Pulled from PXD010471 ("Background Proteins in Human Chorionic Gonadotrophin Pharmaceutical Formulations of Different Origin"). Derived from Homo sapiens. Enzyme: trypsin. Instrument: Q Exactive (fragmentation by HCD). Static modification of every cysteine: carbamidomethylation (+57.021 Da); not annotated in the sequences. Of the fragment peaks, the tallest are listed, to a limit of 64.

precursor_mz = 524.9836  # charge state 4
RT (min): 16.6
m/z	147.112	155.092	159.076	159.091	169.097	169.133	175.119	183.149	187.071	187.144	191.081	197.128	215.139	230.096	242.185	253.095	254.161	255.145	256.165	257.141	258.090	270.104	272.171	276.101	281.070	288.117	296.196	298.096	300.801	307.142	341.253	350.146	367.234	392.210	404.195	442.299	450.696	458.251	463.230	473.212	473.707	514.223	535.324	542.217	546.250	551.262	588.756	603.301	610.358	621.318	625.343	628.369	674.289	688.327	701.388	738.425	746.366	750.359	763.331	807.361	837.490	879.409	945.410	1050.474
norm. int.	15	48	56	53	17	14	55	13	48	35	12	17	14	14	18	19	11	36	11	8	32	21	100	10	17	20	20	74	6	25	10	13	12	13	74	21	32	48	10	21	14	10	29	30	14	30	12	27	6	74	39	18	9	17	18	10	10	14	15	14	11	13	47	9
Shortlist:
  HCPRPHDFENGEYWPR (confidence 99%)
Chemical formula: C93H125N29O26S
Theoretical neutral mass: 2095.9071 Da
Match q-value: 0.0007
From protein: Complement factor B (CFB, P00751)
Protein positions: 102-117
Organism: Homo sapiens
Precursor neutral mass: 2095.905 Da
Annotation:
272.171 y2
404.195 y6²⁺
621.318 y4
298.096 b2
175.119 y1
159.091 W immonium
458.251 y3
255.145 y2-NH3
450.696 b7²⁺
603.301 y4-H2O
270.104 a2
750.359 y5
350.146 internal-PHD
588.756 b9²⁺
254.161 y2-H2O
1050.474 y8
674.289 b11²⁺
300.801 b7³⁺